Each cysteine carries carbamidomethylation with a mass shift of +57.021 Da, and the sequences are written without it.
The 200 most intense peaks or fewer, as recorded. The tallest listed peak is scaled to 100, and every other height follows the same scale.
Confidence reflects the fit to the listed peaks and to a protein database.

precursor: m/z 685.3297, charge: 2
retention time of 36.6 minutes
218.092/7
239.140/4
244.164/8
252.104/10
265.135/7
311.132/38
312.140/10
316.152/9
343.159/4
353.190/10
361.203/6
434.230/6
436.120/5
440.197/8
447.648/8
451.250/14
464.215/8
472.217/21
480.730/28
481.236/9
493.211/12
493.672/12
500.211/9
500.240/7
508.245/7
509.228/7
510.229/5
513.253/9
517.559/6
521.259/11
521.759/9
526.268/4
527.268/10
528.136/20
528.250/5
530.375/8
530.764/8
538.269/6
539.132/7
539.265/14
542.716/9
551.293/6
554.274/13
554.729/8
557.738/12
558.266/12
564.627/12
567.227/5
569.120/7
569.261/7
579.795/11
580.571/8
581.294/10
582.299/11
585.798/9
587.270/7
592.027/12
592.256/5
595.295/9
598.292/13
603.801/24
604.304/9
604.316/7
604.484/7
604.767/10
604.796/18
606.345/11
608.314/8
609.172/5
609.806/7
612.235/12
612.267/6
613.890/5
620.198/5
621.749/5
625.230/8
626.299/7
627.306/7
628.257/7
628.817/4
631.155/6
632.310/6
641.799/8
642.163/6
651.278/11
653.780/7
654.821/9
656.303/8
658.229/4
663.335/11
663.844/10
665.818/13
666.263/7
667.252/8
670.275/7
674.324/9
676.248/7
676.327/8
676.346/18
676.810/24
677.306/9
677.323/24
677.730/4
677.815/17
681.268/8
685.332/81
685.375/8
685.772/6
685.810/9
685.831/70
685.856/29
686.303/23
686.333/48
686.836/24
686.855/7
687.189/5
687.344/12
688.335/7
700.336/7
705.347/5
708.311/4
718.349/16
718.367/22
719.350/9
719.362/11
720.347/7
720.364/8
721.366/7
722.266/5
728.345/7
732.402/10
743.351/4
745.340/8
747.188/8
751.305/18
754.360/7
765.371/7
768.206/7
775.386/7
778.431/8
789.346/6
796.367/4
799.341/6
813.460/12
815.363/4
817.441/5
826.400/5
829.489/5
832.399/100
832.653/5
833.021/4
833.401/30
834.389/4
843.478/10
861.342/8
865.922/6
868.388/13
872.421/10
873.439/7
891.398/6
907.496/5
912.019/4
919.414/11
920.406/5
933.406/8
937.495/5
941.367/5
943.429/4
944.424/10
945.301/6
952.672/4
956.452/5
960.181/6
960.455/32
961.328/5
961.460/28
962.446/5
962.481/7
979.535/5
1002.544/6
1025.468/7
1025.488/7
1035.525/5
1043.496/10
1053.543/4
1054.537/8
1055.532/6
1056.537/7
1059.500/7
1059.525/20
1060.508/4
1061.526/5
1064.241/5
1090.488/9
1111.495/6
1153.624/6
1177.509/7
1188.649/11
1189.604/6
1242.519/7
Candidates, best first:
* YFVQNHFTSAR - 99%
Calculated monoisotopic mass: 1368.6575 Da | Mass error: -9.2 ppm | Explained intensity: 27% | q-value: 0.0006 | Measured neutral mass: 1368.645 Da | Order not fixed by the main ion series: T8-R11
Annotated peaks:
m/z 434.230: y4
m/z 581.294: y5
m/z 718.367: y6
m/z 832.399: y7
m/z 960.455: y8
m/z 480.730: y8++
m/z 1059.525: y9
m/z 603.801: y10++
m/z 311.132: b2
m/z 538.269: b4
m/z 789.346: b6
m/z 700.336: y6-H2O
m/z 815.363: y7-NH3
m/z 943.429: y8-NH3
m/z 472.217: y8-NH3++
m/z 521.259: y9-H2O++
m/z 595.295: y10-NH3++
m/z 919.414: b7-NH3
m/z 676.327: precursor-H2O++
m/z 676.810: precursor-NH3++
m/z 685.332: precursor++
m/z 481.236: y8++ isotope
m/z 521.759: y9-H2O++ isotope
m/z 604.304: y10++ isotope
m/z 677.306: precursor-NH3++ isotope
m/z 833.401: y7 isotope
m/z 961.460: y8 isotope

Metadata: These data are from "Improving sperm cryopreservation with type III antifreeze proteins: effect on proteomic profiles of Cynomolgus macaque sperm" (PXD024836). The sample: organism: Macaca fascicularis; material: sperm. Protease: trypsin. Measurements were performed with timsTOF Pro as the instrument.